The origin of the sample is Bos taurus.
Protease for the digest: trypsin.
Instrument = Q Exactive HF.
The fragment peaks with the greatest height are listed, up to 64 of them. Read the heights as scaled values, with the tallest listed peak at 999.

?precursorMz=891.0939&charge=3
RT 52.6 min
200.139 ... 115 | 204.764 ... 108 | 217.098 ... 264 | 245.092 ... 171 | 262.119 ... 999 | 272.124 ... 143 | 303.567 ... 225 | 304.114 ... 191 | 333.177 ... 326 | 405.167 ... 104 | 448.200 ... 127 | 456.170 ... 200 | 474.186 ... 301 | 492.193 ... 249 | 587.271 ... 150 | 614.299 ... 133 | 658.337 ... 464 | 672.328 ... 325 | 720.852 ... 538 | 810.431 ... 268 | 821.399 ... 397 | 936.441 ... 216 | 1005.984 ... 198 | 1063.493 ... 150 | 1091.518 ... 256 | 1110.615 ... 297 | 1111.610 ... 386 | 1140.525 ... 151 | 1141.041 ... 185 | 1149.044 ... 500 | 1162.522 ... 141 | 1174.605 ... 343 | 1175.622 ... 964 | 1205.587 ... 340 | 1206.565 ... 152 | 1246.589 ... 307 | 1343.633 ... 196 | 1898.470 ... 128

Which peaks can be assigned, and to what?
y3+ (333.177) | y4+ (448.200) | y6+ (658.337) | y7+ (821.399) | y8+ (936.441) | y11+ (1246.589) | y12+ (1343.633) | y12++ (672.328) | y13++ (720.852) | y18++ (1005.984) | y20++ (1091.518) | y21++ (1149.044) | y22++ (1205.587) | b2+ (262.119) | y21-NH3++ (1140.525) | b2-NH3+ (245.092)

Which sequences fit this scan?
FNIDGNTERPSPPPNVDYPLDGEK [0.99]